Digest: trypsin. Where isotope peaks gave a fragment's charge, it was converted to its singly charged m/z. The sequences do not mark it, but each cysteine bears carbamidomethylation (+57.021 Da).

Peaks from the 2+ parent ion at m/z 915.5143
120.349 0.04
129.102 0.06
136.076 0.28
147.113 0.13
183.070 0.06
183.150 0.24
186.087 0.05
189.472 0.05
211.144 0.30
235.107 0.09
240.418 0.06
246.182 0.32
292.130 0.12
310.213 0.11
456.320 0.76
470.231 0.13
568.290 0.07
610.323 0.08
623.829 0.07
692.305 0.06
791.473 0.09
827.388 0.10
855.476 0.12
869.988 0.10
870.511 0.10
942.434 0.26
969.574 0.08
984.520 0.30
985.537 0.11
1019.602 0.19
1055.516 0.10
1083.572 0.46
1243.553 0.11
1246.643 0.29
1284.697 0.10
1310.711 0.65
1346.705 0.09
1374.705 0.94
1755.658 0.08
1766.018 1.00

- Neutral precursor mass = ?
  Applying (m/z − 1.00728) × 2 yields 1829.014 Da.

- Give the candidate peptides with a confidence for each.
  M(ox)IRPILDEVYQPLVK (very strong)

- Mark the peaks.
  147.113 y1, 246.182 y2, 456.320 y4, 855.476 b7, 984.520 b8, 1083.572 b9, 1246.643 b10, 623.829 b10^2, 1374.705 b11, 129.102 y1-H2O, 791.473 b7-CH4SO, 1310.711 b11-CH4SO, 183.150 internal PI-CO, 211.144 internal PI, 292.130 internal YQ, 310.213 internal PLV, 136.076 imm(Y)

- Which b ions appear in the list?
  b7, b8, b9, b10 and b11.

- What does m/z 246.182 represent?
  That peak, m/z 246.182, is y2: the last 2 residues (VK), charge 1+.

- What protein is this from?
  Nuclear pore complex protein Nup214 (LOC113491935, A0A7E5V9H4, Trichoplusia ni), residues 675 to 689.